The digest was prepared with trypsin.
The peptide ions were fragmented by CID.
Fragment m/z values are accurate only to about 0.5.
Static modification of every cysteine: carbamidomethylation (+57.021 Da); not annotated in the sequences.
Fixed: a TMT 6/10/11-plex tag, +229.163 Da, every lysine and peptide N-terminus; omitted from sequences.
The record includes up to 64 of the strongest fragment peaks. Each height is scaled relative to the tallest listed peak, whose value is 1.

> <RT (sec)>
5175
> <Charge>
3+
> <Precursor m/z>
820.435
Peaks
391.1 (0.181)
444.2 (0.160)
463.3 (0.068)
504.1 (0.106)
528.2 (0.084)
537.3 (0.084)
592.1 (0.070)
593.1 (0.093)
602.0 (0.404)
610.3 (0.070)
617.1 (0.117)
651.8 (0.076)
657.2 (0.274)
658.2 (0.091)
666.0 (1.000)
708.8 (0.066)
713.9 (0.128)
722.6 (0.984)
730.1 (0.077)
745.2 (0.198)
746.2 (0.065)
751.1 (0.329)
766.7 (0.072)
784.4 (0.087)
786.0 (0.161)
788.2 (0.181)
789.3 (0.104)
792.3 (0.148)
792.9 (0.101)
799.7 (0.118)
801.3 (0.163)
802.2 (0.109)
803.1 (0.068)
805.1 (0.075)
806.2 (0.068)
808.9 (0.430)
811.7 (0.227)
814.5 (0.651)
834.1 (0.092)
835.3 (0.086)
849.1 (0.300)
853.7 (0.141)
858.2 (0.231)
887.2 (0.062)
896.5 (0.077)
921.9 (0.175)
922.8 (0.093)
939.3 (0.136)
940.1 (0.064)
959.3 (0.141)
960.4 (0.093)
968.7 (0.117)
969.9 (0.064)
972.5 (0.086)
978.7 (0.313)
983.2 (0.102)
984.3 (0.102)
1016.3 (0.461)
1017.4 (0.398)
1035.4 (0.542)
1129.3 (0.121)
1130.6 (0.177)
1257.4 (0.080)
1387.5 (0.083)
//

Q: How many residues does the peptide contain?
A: A total of 19 residues.

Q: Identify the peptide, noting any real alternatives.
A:
1. AFNSHTWEQLGTLQLLSER, 99%

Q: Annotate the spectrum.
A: 666.0 is b9(2+), 722.6 is b10(2+), 814.5 is p-H2O(3+), 1035.4 is b16(2+), 1016.3 is y9, 602.0 is b8(2+), 751.1 is b11(2+), 978.7 is b15(2+), 858.2 is y7, 745.2 is y6, 391.1 is y3, 921.9 is b14(2+), 801.3 is b12(2+), 786.0 is b5, 444.2 is b6(2+), 792.3 is b12-H2O(2+), 959.3 is y8, 1129.3 is y10, 617.1 is y5, 504.1 is y4, 960.4 is y8 iso1, 537.3 is b7(2+), 1257.4 is y11, 746.2 is y6 iso1, 887.2 is b6

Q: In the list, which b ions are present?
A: b5, b6, b7, b8, b9, b10, b11, b12, b14, b15 and b16.

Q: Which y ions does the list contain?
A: y3, y4, y5, y6, y7, y8, y9, y10 and y11.